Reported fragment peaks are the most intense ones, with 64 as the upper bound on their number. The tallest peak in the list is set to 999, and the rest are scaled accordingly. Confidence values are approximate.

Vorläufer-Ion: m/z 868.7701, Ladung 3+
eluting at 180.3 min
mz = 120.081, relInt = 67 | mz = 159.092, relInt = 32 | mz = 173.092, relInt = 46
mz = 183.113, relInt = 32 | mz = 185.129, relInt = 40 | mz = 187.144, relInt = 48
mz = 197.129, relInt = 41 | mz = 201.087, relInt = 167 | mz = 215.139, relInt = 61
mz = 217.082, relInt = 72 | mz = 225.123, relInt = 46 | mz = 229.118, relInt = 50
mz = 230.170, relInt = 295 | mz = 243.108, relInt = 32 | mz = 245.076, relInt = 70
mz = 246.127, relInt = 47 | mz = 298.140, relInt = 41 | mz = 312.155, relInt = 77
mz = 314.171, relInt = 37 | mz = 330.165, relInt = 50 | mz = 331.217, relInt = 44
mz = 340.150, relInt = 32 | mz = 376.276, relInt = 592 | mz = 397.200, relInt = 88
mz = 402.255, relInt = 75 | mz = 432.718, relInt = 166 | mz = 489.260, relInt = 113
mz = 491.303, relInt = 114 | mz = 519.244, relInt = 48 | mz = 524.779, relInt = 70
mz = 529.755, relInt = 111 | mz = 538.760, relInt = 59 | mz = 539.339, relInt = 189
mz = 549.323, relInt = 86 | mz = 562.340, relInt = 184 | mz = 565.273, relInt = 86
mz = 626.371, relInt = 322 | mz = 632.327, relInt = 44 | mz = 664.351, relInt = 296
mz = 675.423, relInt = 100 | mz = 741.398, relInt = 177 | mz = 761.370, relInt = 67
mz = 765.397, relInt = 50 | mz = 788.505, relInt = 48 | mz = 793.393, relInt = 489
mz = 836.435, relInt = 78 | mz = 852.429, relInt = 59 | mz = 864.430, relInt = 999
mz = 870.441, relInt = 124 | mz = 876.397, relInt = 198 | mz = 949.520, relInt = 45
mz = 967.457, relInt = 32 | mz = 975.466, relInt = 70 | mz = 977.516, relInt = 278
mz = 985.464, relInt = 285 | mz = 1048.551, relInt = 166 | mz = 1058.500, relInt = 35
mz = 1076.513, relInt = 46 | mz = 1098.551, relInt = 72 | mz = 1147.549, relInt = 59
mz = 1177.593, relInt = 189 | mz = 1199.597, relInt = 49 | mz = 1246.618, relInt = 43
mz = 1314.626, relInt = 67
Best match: (tmt)-TAFDEAIAELDTLN(deam)EDSYK(tmt)
Match confidence: high
Modifications: a TMT 6/10/11-plex tag on the N-terminus, deamidation on N14 and a TMT 6/10/11-plex tag on K19; Molecular formula: C109[13C]8H180N22[15N]2O42; Theoretical neutral mass: 2603.2896 Da; Share of listed intensity explained: 75%; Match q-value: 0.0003; Protein match: 14-3-3 protein theta (YWHAQ, P27348); Taxon: Homo sapiens; Observed mass: 2603.288 Da; Order taken from the database: none
Fragment assignments:
120.081 imm. F
173.092 int. EA-CO
185.129 int. AI
187.144 int. TL-CO
197.129 int. TL-H2O
201.087 int. EA
215.139 int. TL
217.082 int. DT
229.118 int. LD
230.170 cleaved tag
245.076 int. DE
312.155 int. LDT-H2O
314.171 int. EAI
330.165 int. LDT
331.217 b1
376.276 y1
402.255 b2
539.339 y2
549.323 b3
626.371 y3
664.351 b4
741.398 y4
765.397 a5
793.393 b5
836.435 a6
852.429 y5-H2O
864.430 b6
870.441 y5
949.520 a7
967.457 y6-H2O
977.516 b7
985.464 y6
1048.551 b8
1098.551 y7
1177.593 b9
1199.597 y8
1314.626 y9

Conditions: Sample origin: Homo sapiens. Recorded for this sample: material: lung tissue; clinical group: never-smoker lung adenocarcinoma without EGFR or ALK alteration; extract: tryptic peptides, high-pH reversed-phase fraction, global proteome; fraction: 14. The digestion used trypsin. Run on Q Exactive, fragmented with HCD.